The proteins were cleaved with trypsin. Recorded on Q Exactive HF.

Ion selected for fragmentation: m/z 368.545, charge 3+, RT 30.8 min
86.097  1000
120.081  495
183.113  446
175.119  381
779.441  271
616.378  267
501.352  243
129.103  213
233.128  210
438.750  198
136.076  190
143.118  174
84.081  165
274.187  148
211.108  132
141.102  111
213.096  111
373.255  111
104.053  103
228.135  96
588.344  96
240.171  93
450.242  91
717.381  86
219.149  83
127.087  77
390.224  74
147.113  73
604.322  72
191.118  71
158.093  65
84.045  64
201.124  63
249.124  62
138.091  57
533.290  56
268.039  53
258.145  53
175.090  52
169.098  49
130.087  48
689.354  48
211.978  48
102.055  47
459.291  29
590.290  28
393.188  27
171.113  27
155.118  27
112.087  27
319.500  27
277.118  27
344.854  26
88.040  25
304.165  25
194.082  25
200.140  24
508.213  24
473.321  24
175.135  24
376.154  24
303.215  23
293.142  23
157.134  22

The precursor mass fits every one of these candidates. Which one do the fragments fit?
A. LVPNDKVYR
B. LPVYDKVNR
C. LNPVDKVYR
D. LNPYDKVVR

The answer is D, LNPYDKVVR. Matching b and y ions: 1 for A, 1 for B, 5 for C and 9 for D.

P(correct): 99%
Assigned peaks: 84.081 (K-NH3 immonium); 86.097 (L/I immonium); 88.040 (D immonium); 112.087 (R-NH3 immonium); 136.076 (Y immonium); 158.093 (y1-NH3); 175.119 (y1); 200.140 (a2); 211.108 (b2-NH3); 228.135 (b2); 274.187 (y2); 373.255 (y3); 390.224 (y6²⁺); 438.750 (y7²⁺); 501.352 (y4); 616.378 (y5); 779.441 (y6)